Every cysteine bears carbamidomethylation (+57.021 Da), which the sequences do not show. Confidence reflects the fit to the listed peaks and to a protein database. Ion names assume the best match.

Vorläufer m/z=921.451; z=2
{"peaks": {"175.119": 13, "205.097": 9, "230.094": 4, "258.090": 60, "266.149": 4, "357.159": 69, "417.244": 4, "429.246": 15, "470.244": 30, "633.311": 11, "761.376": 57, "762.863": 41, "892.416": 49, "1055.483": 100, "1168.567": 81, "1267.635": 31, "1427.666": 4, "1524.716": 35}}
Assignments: 175.119 y(1)+, 417.244 y(3)+, 761.376 y(7)+, 892.416 y(8)+, 1055.483 y(9)+, 1168.567 y(10)+, 1267.635 y(11)+, 1427.666 y(12)+, 1524.716 y(13)+, 762.863 y(13)++, 205.097 b(2)+, 230.094 int. PC-CO, 258.090 int. PC, 357.159 int. PCV, 470.244 int. LPCV
Match: FGLPCVIYMGATDIER [0.99]
Elemental formula: C82H128N20O24S2
Cleavages seen: 10 of 15
Protein match: Tryptophan synthase beta chain (trpB, Q88RP6)
Species: Pseudomonas putida
Precursor neutral mass: 1840.887 Da

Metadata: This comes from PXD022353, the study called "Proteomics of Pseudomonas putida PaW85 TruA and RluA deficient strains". The sample derives from Pseudomonas putida KT2440. Sample details: strain: PaW85 (KT2440 isogenic); material: whole cells; genotype: truA deletion; medium: M9 glucose + casamino acids; time: mid-log phase. Digestion: trypsin. The instrument in this experiment was LTQ Orbitrap XL.